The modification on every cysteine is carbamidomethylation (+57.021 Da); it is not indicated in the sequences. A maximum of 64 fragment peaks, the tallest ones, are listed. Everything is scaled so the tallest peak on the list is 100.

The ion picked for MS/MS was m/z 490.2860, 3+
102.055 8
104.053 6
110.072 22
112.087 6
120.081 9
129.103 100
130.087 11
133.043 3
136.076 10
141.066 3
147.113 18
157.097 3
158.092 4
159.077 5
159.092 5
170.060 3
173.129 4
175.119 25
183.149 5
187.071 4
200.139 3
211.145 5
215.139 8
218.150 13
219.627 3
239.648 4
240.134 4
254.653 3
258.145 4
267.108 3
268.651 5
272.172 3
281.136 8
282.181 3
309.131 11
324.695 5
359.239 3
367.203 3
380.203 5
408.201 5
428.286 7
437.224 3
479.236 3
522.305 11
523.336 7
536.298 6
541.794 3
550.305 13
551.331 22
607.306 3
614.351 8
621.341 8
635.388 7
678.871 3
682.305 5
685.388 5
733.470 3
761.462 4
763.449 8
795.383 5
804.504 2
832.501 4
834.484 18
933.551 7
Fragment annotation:
ion	m/z
y(1)	175.119
y(3)	359.239
y(4)	522.305
y(5)	635.388
y(6)	763.449
y(7)	834.484
y(8)	933.551
y(12)^2+	621.341
y(13)^2+	685.388
b(6)	536.298
b(6)^2+	268.651
y(1)-NH3	158.092
b(2)-NH3	211.145
GGGH internal	309.131
Imm-H	110.072
Imm-R-NH3	112.087
Imm-Y	136.076
Candidate: VKGGGHVAQIYAIR, 99%
Modified residues: none
Chemical formula: C66H109N21O17
Theoretical neutral mass: 1467.8310 Da
Share of listed intensity explained: 31%
From protein: Small ribosomal subunit protein uS9 (Rps16, P14131)
Residues: 72-85
Organism: Mus musculus
Neutral mass: 1467.836 Da
Stretches of unproven order: G3-H6, A12-I13

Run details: The material is from Mus musculus. Conditions of this sample: strain: GAN-KP gastric cancer cells; material: extracellular vesicles from conditioned medium. The sample was digested using trypsin. The spectra were recorded on Q Exactive.